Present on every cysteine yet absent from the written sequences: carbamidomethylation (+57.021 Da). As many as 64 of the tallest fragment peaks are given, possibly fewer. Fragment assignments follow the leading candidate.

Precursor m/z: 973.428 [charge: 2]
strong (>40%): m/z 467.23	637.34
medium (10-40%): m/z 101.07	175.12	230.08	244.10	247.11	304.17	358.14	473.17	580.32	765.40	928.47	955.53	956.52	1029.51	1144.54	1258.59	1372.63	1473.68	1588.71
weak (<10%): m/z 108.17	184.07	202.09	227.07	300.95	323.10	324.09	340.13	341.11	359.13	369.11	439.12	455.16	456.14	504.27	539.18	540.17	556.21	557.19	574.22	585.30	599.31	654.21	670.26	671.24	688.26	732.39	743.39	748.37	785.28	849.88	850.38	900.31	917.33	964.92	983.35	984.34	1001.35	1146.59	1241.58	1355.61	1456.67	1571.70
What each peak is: {"175.12": "y1", "304.17": "y2", "467.23": "y3", "580.32": "y4", "637.34": "y5", "765.40": "y6", "928.47": "y7", "1029.51": "y8", "1144.54": "y9", "1258.59": "y10", "1372.63": "y11", "1473.68": "y12", "1588.71": "y13", "230.08": "b2", "358.14": "b3", "473.17": "b4", "574.22": "b5", "688.26": "b6", "917.33": "b8", "748.37": "y6-NH3", "1355.61": "y11-NH3", "1456.67": "y12-NH3", "1571.70": "y13-NH3", "849.88": "y14-H2O 2+", "850.38": "y14-NH3 2+", "340.13": "b3-H2O", "341.11": "b3-NH3", "455.16": "b4-H2O", "456.14": "b4-NH3", "556.21": "b5-H2O", "557.19": "b5-NH3", "670.26": "b6-H2O", "671.24": "b6-NH3", "785.28": "b7-NH3", "900.31": "b8-NH3", "1001.35": "b9-NH3", "202.09": "a2", "244.10": "internal DQ", "359.13": "internal DQD", "101.07": "imm(Q)"}
Sequence: NDQDTNNDTYQGIYER (99%)
Mods: none | Molecular formula: C79H116N24O34 | Share of listed intensity explained: 83% | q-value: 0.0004 | Protein: Oligopeptidase F (pepF, A0AAW8RD62) | Protein positions: 84-99 | Taxon: Carnobacterium divergens | Neutral mass: 1944.841 Da | Order not shown by the fragments: N1-D2

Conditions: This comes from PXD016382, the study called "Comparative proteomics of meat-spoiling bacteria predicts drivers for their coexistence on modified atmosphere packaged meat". Recorded for this sample: material: bacterial cells; medium: meat simulation medium; time: exponential growth phase. Digestion was done with trypsin. Fragment spectra were generated by HCD and measured on Q Exactive HF-X.